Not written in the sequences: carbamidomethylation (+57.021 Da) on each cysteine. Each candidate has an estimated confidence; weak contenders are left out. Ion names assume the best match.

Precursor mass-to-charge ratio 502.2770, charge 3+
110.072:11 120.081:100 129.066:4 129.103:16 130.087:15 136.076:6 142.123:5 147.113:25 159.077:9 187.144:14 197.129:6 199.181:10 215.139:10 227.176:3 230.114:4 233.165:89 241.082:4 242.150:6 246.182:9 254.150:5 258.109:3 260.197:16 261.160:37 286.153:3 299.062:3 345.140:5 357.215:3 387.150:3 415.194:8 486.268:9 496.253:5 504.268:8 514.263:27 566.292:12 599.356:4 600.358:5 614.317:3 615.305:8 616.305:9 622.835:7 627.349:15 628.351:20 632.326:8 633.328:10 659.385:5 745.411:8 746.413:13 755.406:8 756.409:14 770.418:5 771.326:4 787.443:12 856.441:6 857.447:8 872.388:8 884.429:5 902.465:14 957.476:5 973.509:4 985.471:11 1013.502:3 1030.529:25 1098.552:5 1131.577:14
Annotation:
y1 +K 147.113
y2 +L 260.197
y5 +NRE 659.385
y6 +Q 787.443
y7 +D 902.465
y8 +A 973.509
y9 +G 1030.529
y10 +T 1131.577
y10++ 566.292
y11++ +I 622.835
b2 +FL 261.160
y1-H2O 129.103
y1-NH3 130.087
y6-NH3 770.418
y9-NH3 1013.502
a2 233.165
internal-GA 129.066
internal-TG 159.077
internal-IT-CO 187.144
internal-IT-H2O 197.129
internal-LI-CO 199.181
internal-IT 215.139
internal-LI 227.176
internal-TGA 230.114
internal-RE 286.153
internal-TGAD 345.140
imm. F 120.081
Best hit: FLITGADQNRELK (99%)
Modifications: none
Calculated monoisotopic mass: 1503.8045 Da
Precursor mass error: +3.1 ppm
Matched intensity: 62%
Bond coverage: 9 of 12
Protein match: Enhancer of mRNA-decapping protein 4 (EDC4, Q6P2E9)
Position in protein: 369-381
Measured neutral mass: 1503.809 Da

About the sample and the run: The sample under study is from Homo sapiens. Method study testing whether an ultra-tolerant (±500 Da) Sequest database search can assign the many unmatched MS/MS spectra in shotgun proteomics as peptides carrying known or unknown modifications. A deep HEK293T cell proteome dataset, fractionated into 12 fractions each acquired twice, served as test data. Recorded for this sample: strain: HEK293T; material: cells; method: Q Exactive, data-dependent MS/MS. Digested with trypsin. The fragmentation method was HCD.